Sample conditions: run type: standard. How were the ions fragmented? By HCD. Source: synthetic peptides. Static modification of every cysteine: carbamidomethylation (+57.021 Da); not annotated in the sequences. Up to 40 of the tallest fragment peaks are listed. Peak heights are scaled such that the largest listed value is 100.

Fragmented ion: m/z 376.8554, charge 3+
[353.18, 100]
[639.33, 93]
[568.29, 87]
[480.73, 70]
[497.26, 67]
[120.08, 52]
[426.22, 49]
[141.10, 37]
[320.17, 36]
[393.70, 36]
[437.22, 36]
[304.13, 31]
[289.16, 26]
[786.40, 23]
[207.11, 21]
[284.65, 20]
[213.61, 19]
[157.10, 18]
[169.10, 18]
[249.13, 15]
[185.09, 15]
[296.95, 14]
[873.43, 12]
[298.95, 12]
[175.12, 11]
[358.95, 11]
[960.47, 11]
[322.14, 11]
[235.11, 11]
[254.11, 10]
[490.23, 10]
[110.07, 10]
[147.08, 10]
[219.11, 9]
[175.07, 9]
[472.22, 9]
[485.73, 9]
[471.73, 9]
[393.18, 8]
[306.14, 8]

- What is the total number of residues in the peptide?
  Residues: 11.

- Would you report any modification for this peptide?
  No, none to report.

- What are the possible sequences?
  * APSSFAAAHNR (very high)

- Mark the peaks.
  [(110.07, "immonium H"), (120.08, "immonium F"), (141.10, "a2"), (147.08, "int(SS-CO)"), (157.10, "int(PS-CO)"), (169.10, "b2"), (175.07, "int(SS)"), (175.12, "y1"), (185.09, "int(PS)"), (207.11, "int(SF-CO)"), (213.61, "y3++"), (219.11, "int(FA)"), (235.11, "int(SF)"), (249.13, "y4++"), (284.65, "y5++"), (289.16, "y2"), (304.13, "int(SSF-H2O)"), (306.14, "int(SFA)"), (320.17, "y6++"), (322.14, "int(SSF)"), (353.18, "y10+++"), (393.18, "int(SSFA)"), (393.70, "y7++"), (426.22, "y3"), (437.22, "y8++"), (471.73, "y9-H2O++"), (472.22, "b5-H2O"), (480.73, "y9++"), (490.23, "b5"), (497.26, "y4"), (568.29, "y5"), (639.33, "y6"), (786.40, "y7"), (873.43, "y8"), (960.47, "y9")]